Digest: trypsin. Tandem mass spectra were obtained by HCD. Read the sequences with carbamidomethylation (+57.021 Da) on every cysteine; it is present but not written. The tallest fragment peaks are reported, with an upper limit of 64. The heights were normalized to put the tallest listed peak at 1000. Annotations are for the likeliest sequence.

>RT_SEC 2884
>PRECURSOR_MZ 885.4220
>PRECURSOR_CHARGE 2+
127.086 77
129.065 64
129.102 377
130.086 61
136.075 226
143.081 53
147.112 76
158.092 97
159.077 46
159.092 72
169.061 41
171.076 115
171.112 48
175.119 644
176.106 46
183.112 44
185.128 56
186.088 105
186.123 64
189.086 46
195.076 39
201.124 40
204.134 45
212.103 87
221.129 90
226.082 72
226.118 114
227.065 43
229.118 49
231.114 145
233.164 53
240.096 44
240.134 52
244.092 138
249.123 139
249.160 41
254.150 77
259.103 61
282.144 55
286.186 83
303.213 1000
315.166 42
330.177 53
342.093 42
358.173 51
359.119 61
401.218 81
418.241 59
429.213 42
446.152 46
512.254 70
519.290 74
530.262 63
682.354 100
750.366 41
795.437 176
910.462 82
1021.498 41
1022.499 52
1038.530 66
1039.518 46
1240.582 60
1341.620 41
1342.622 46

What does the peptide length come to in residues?
Residue count: 15.

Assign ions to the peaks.
y1 +R = 175.12, y2 +K = 303.21, y3 +D = 418.24, y4 +T = 519.29, y5 +Y = 682.35, y6 +L = 795.44, y7 +D = 910.46, y8 +Q = 1038.53, y10 +SD = 1240.58, y11 +T = 1341.62, b2 +[Gln->pyro-Glu]-QG = 169.06, b3 +L = 282.14, b4 +F = 429.21, b5 +T = 530.26, y1-17 = 158.09, y2-17 = 286.19, y3-17 = 401.22, y8-17 = 1021.50, b5-18 = 512.25, a3 = 254.15, int. TS-18 = 171.08, int. GL = 171.11, int. TS = 189.09, int. DL-28 = 201.12, int. FT-28 = 221.13, int. DL = 229.12, int. FT-18 = 231.11, int. DQ = 244.09, int. FT = 249.12, int. DQD = 359.12, int. SDQD = 446.15, imm. Y = 136.08, y8-17 iso1 = 1022.50, y11 iso1 = 1342.62

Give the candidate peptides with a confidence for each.
* [Gln->pyro-Glu]-QGLFTSDQDLYTDKR: 0.99